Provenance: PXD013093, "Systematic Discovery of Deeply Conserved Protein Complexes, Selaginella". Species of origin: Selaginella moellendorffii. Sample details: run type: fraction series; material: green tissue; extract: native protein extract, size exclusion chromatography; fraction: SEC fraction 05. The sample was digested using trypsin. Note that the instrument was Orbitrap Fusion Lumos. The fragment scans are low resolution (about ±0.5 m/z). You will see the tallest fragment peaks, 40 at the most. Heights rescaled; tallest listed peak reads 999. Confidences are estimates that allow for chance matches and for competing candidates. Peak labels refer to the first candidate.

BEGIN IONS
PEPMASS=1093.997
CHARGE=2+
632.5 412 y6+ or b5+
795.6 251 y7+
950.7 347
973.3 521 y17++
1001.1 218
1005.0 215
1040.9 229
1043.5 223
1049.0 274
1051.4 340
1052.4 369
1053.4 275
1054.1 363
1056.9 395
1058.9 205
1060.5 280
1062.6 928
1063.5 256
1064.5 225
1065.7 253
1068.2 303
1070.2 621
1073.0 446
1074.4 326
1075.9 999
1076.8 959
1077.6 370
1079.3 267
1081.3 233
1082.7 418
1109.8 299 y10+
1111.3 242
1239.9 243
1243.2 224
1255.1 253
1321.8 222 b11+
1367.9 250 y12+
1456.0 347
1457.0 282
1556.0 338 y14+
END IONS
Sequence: EIFNQTSEENEAYNSLGNK
How sure: fairly high
Order not fixed by the main ion series: E1-I2, F3-Q5, T6-S7, N10-E11, Y13-K19